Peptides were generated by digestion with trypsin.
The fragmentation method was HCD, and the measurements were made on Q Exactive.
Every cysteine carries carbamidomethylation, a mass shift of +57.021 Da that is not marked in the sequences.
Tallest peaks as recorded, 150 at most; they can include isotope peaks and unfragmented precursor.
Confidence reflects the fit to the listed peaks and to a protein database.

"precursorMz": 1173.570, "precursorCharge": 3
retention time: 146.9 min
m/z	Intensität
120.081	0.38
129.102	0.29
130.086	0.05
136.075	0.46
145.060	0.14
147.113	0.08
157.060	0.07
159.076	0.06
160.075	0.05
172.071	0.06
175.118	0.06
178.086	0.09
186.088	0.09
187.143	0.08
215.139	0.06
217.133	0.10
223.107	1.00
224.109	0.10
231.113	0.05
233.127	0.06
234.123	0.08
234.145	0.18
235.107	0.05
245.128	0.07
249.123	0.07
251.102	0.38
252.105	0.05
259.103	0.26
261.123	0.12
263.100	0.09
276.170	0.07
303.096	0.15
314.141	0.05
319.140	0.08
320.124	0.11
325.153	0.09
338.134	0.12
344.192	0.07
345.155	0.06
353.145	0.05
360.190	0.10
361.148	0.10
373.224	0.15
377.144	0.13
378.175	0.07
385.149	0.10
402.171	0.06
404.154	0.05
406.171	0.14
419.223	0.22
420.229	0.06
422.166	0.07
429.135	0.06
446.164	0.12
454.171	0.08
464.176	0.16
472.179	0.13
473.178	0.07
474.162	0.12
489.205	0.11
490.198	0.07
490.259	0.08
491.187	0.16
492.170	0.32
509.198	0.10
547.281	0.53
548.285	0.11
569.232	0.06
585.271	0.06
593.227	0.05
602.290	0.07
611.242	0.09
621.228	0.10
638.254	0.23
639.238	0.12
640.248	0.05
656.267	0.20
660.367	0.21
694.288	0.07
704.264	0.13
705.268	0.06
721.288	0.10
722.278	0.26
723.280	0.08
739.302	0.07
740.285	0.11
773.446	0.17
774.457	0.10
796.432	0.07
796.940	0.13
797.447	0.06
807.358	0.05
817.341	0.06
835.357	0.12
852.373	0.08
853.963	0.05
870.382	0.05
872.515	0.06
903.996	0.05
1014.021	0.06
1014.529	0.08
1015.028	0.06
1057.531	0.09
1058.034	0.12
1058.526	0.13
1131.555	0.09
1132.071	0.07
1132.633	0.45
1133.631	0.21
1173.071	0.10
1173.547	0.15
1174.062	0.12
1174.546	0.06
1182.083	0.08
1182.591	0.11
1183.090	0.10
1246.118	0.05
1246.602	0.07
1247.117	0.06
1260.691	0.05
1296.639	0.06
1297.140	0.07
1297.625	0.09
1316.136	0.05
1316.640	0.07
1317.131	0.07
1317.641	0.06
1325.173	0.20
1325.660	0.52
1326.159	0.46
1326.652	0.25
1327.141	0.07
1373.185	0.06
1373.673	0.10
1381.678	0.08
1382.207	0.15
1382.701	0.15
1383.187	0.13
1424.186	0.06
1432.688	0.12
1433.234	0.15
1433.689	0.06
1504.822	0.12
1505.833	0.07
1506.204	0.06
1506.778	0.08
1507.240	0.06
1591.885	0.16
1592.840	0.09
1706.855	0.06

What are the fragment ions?
  120.081 immonium F
  129.102 y_1-H2O
  130.086 y_1-NH3
  136.075 immonium Y
  145.060 SG internal
  147.113 y_1
  159.076 GT internal
  172.071 GN internal
  186.088 GQ internal
  187.143 TI-CO internal
  215.139 TI internal
  217.133 PF-CO internal
  223.107 a_2
  224.109 a_2 iso1
  231.113 FT-H2O internal
  233.127 PY-CO internal
  234.145 y_2
  235.107 FS internal
  245.128 PF internal
  249.123 FT internal
  251.102 b_2
  252.105 b_2 iso1
  259.103 SGN internal
  261.123 PY internal
  276.170 FK internal
  319.140 GNF internal
  320.124 b_3-H2O
  338.134 b_3
  344.192 y_3-H2O
  360.190 PYV internal
  373.224 PFK internal
  377.144 b_4-H2O
  406.171 SGNF internal
  419.223 y_4
  420.229 y_4 iso1
  422.166 YSGN internal
  490.259 y_5
  491.187 b_5-H2O
  492.170 b_5-NH3
  509.198 b_5
  547.281 y_6
  548.285 y_6 iso1
  638.254 b_6-H2O
  639.238 b_6-NH3
  656.267 b_6
  660.367 y_7
  739.302 b_7-H2O
  740.285 b_7-NH3
  773.446 y_8
  796.432 y_15(2+)
  796.940 y_15(2+) iso1
  797.447 y_15(2+) iso2
  852.373 b_8-H2O
  870.382 b_8
  872.515 y_9
  903.996 y_17(2+)
  1014.021 y_19(2+)
  1014.529 y_19(2+) iso1
  1015.028 y_19(2+) iso2
  1057.531 y_20(2+)
  1058.034 y_20(2+) iso1
  1132.633 y_11
  1133.631 y_11 iso1
  1246.118 y_23(2+)
  1296.639 y_24(2+)
  1297.140 y_24(2+) iso1
  1316.136 y_25-H2O(2+)
  1316.640 y_25-H2O(2+) iso1
  1317.131 y_25-H2O(2+) iso2
  1317.641 y_25-H2O(2+) iso3
  1325.173 y_25(2+)
  1373.185 y_26-NH3(2+)
  1506.204 b_28-H2O(2+)
  1591.885 y_15

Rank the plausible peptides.
1. SYSGNFTIGTETFSGYTNSPFKPYVLIGAGQSK: 99%

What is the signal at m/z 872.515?
m/z 872.515 is identified as y_9, representing the last 9 residues (VLIGAGQSK), charge 1+.